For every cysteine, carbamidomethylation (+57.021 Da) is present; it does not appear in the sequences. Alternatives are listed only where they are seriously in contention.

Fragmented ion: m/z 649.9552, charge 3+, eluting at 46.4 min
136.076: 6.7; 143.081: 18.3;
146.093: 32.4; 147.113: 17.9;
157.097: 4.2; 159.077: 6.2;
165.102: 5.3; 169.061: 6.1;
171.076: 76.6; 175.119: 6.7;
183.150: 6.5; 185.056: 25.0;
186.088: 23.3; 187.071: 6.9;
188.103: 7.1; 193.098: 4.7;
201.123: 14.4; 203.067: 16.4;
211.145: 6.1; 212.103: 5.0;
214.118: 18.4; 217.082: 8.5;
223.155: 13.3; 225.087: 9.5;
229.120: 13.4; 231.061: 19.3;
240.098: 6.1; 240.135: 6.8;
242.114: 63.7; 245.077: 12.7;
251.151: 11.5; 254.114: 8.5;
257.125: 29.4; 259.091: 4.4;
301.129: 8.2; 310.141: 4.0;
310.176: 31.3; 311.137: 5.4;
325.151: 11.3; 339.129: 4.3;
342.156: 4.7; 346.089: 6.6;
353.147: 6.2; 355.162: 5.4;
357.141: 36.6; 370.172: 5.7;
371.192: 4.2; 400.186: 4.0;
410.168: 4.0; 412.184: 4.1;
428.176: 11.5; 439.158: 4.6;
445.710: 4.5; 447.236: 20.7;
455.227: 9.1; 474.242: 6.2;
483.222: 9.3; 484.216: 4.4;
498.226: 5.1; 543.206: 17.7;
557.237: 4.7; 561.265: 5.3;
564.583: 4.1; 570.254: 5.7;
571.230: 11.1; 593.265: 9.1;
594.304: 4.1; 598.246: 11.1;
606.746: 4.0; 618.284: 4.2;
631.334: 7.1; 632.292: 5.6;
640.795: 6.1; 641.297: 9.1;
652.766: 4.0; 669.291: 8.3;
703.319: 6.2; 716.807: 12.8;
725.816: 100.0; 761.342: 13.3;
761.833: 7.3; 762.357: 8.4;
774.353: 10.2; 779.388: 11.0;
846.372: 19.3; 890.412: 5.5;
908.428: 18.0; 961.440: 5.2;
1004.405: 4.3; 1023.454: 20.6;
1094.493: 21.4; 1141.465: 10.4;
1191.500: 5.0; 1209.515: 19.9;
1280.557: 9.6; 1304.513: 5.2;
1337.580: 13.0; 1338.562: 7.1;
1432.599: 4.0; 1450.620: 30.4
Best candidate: AGQP[+15.9949]GAP[+15.9949]GADADEQGFHYK
Match confidence: highly likely, 90%
Next best: none found
Modifications: oxidation on P4 and oxidation on P7
Molecular formula: C83H118N24O31
Monoisotopic mass: 1946.8395 Da
Precursor error: +2.2 ppm
Matched intensity: 51%
Backbone bonds with an ion: 15 of 18
Observed mass: 1946.844 Da
Residues the ladder does not order: A1-Q3, Q14-G15
Ion assignments:
mz,ion
136.076,Imm-Y
147.113,y1
240.098,b3-NH3
242.114,int. P[+15.9949]GA
257.125,b3
310.176,y2
342.156,int. GFH
353.147,b4-NH3
355.162,int. P[+15.9949]GAP[+15.9949]
357.141,int. P[+15.9949]GAD
370.172,b4
410.168,b5-NH3
412.184,int. P[+15.9949]GAP[+15.9949]G
428.176,int. P[+15.9949]GADA
445.710,y7-H2O++
447.236,y3
483.222,int. P[+15.9949]GAP[+15.9949]GA
498.226,b6
543.206,int. P[+15.9949]GADAD
564.583,y16+++
593.265,b7-H2O
594.304,y4
669.291,y12++
716.807,y13-H2O++
725.816,y13++
761.342,y14++
762.357,y6-NH3
779.388,y6
846.372,y16++
890.412,y7-H2O
908.428,y7
1023.454,y8
1094.493,y9
1191.500,y10-H2O
1209.515,y10
1280.557,y11
1337.580,y12
1450.620,y13

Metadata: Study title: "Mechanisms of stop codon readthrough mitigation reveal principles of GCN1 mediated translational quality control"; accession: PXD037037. The study covers Caenorhabditis elegans and Homo sapiens. Enzyme used for proteolysis: trypsin. Spectra were acquired by HCD fragmentation; the instrument was Q Exactive HF.